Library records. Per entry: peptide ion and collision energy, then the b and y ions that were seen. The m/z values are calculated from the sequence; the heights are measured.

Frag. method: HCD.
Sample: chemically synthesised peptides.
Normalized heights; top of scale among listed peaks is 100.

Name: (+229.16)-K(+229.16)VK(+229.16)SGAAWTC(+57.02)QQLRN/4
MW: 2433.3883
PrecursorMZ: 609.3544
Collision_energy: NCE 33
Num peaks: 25
133.061 22 y1
289.162 14 y2
294.218 10 b1 2+
343.752 6 b2 2+
377.600 6 b4 3+
396.607 10 b5 3+
402.246 16 y3
409.701 8 y6 2+
420.287 27 b6 3+
443.966 84 b7 3+
460.224 6 y7 2+
505.992 73 b8 3+
530.305 29 y4
539.675 63 b9 3+
593.018 12 b10 3+
629.926 22 b6 2+
635.704 14 b11 3+
658.363 45 y5
665.445 100 b7 2+
678.391 27 b12 3+
758.484 37 b8 2+
809.008 18 b9 2+
818.394 49 y6
889.023 8 b10 2+
919.441 37 y7

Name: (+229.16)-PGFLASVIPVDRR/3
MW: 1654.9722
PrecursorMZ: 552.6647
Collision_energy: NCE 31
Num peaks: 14
166.114 100 y2 2+
175.119 58 y1
223.627 2 y3 2+
273.161 1 y4 2+
321.688 70 y5 2+
331.220 34 y2
378.230 14 y6 2+
384.244 9 b2
427.764 2 y7 2+
446.247 3 y3
471.280 5 y8 2+
506.799 1 y9 2+
531.313 55 b3
545.315 3 y4

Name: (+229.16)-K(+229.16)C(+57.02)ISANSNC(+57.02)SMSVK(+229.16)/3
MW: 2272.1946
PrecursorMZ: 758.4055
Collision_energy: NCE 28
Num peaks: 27
294.218 5 b1 2+
374.233 9 b2 2+
376.276 88 y1
430.775 28 b3 2+
470.743 5 y6 2+
474.291 33 b4 2+
475.344 41 y2
509.810 31 b5 2+
562.376 99 y3
566.831 65 b6 2+
587.428 6 b1
610.347 49 b7 2+
667.369 74 b8 2+
693.417 56 y4
747.384 100 b9 2+
780.449 73 y5
790.900 66 b10 2+
856.420 24 b11 2+
860.543 6 b3
899.936 25 b12 2+
940.479 42 y6
949.470 10 b13 2+
1054.522 12 y7
1132.655 11 b6
1141.554 7 y8
1255.597 7 y9
1413.666 4 y11

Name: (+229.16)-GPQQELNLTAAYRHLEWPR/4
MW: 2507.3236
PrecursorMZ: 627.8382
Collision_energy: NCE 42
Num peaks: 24
175.119 24 y1
272.172 22 y2
287.192 71 b1
294.150 3 y4 2+
384.244 13 b2
419.222 4 y6 2+
458.251 36 y3
497.272 3 y7 2+
512.303 100 b3
578.804 4 y8 2+
587.294 11 y4
614.323 11 y9 2+
640.362 47 b4
641.354 15 b15 3+
649.841 25 y10 2+
700.378 51 y5
756.907 16 y12 2+
769.404 53 b5
813.929 27 y13 2+
837.437 19 y6
870.471 12 y14 2+
882.488 6 b6
934.992 3 y15 2+
996.531 8 b7

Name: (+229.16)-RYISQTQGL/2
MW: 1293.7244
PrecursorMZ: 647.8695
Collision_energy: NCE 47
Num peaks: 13
132.102 91 y1
189.123 50 y2
317.182 3 y3
375.229 43 b4 2+
386.271 100 b1
439.258 68 b5 2+
489.782 17 b6 2+
549.335 36 b2
553.811 8 b7 2+
662.419 17 b3
749.451 60 b4
877.509 31 b5
978.557 12 b6

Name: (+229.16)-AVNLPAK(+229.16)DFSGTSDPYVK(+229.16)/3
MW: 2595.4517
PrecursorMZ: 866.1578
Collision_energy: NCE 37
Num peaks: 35
301.207 24 b1
376.276 40 y1
400.276 17 b2
475.344 16 y2
514.319 39 b3
576.879 7 b7 2+
627.403 24 b4
634.392 29 b8 2+
638.407 6 y3
707.927 5 b9 2+
724.456 1 b5
735.460 100 y4
751.443 5 b10 2+
779.953 4 b11 2+
795.493 4 b6
830.477 4 b12 2+
850.487 3 y5
873.993 2 b13 2+
901.490 1 y12 2+
931.507 42 b14 2+
937.519 4 y6
980.033 3 b15 2+
985.535 14 y14 2+
1038.567 3 y7
1042.077 2 y15 2+
1061.565 4 b16 2+
1095.588 6 y8
1099.099 4 y16 2+
1111.099 2 b17 2+
1148.633 3 y17 2+
1182.620 4 y9
1267.777 2 b8
1329.689 7 y10
1444.716 3 y11
1862.006 2 b14

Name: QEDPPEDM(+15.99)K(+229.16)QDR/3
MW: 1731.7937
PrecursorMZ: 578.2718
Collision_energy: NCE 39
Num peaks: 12
175.119 67 y1
258.108 12 b2
290.146 2 y2
373.135 5 b3
388.235 12 y4 2+
418.204 2 y3
461.753 26 y5 2+
519.266 19 y6 2+
583.787 12 y7 2+
632.314 100 y8 2+
680.840 71 y9 2+
738.354 2 y10 2+

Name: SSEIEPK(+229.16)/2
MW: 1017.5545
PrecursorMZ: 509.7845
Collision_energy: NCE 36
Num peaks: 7
175.071 6 b2
304.114 20 b3
376.276 18 y1
417.198 3 b4
473.328 100 y2
602.371 17 y3
715.455 7 y4

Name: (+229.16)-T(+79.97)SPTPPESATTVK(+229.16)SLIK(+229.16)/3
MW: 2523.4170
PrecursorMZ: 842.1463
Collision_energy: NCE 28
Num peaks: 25
376.276 44 y1
411.184 70 b1
489.360 16 y2
498.216 37 b2
523.871 10 y5 2+
573.405 12 y6 2+
595.269 4 b3
602.444 5 y3
623.929 8 y7 2+
674.452 12 y8 2+
689.476 16 y4
696.317 19 b4
709.971 5 y9 2+
753.487 16 y10 2+
866.535 7 y12 2+
915.061 100 y13 2+
918.481 18 b13 2+
965.585 12 y14 2+
1014.111 73 y15 2+
1018.539 5 b15 2+
1019.465 6 b7
1046.734 9 y5
1057.627 84 y16 2+
1075.082 9 b16 2+
1246.850 4 y7

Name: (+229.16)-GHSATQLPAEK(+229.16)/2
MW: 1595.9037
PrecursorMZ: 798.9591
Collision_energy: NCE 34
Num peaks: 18
287.192 9 b1
376.276 26 y1
424.251 22 b2
505.318 13 y2
511.283 17 b3
576.355 4 y3
582.320 17 b4
655.867 4 y10 2+
673.408 100 y4
683.367 13 b5
786.492 22 y5
811.426 39 b6
914.551 9 y6
924.510 43 b7
1015.599 13 y7
1086.636 13 y8
1173.668 13 y9
1221.642 9 b10

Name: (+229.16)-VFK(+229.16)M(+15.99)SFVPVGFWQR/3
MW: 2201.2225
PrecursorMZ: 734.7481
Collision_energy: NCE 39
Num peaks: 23
175.119 53 y1
303.178 8 y2
329.239 42 b1
417.286 23 b3 2+
445.238 10 y7 2+
476.307 15 b2
489.257 6 y3
490.804 5 b4 2+
534.320 14 b5 2+
607.854 29 b6 2+
636.325 3 y4
657.388 35 b7 2+
693.347 24 y5
705.915 2 b8 2+
755.449 5 b9 2+
783.960 8 b10 2+
792.415 11 y6
857.494 4 b11 2+
889.468 100 y7
988.536 16 y8
1135.605 13 y9
1222.637 7 y10
1313.769 4 b7

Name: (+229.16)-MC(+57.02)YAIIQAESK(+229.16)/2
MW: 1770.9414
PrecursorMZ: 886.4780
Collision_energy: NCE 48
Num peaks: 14
361.211 85 b1
376.276 22 y1
463.308 28 y2
521.241 100 b2
592.350 8 y3
663.387 9 y4
684.305 73 b3
755.342 75 b4
791.446 4 y5
868.426 22 b5
904.530 3 y6
981.510 4 b6
1017.614 1 y7
1109.568 1 b7